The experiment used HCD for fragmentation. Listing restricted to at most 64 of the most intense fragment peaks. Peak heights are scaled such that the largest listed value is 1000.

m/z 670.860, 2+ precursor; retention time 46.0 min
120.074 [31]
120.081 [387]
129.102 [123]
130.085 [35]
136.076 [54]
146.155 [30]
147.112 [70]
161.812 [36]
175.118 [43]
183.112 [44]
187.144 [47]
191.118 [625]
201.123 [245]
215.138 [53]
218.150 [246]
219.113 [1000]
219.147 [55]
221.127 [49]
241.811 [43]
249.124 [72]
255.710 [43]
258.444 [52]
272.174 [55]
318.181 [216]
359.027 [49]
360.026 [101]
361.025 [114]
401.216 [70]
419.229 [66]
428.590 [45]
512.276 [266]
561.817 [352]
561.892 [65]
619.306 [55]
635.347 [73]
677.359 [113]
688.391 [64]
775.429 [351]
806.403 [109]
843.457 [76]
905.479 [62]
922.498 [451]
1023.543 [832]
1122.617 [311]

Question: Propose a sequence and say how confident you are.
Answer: AFVTFSNKVEAK
Posterior probability: 0.90

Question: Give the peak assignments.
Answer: 147.112 (y1), 218.150 (y2), 775.429 (y7), 922.498 (y8), 1023.543 (y9), 512.276 (y9^2), 1122.617 (y10), 561.817 (y10^2), 635.347 (y11^2), 219.113 (b2), 318.181 (b3), 419.229 (b4), 129.102 (y1-H2O), 130.085 (y1-NH3), 201.123 (y2-NH3), 905.479 (y8-NH3), 401.216 (b4-H2O), 191.118 (a2), 221.127 (int. TF-CO), 249.124 (int. TF), 120.081 (imm(F))

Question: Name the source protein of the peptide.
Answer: APOBEC1 complementation factor (A1CF, Q9NQ94), residues 99 to 110.

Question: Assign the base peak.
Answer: m/z 219.113 is labelled b2, which refers to the first 2 residues (AF), charge 1+.